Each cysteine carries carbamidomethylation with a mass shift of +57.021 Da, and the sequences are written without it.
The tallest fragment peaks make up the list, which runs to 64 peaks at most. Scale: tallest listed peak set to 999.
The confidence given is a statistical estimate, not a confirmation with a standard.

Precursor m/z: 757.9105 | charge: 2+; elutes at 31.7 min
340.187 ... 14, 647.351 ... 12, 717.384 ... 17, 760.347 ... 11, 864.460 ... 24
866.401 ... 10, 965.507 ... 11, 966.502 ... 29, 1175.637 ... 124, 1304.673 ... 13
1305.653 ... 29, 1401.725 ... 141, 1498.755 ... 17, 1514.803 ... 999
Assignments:
y7+ 717.384
y8+ +F 864.460
y9+ +T 965.507
y11+ +PL 1175.637
y12+ +E 1304.673
y13+ +P 1401.725
b3+ +IPE 340.187
b9-NH3+ 966.502
Possible identities:
1. IPEPLTFANTGNLK	good
Formula: C69H111N17O21
Theoretical neutral mass: 1513.8140 Da
Cleavages seen: 6 of 13
From protein: STAS domain-containing protein (PDIGIT_LOCUS7186, A0A9W4XV73)

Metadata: The specimen is from Periconia digitata. Digestion protease: trypsin. Mass spectrometer: timsTOF Pro.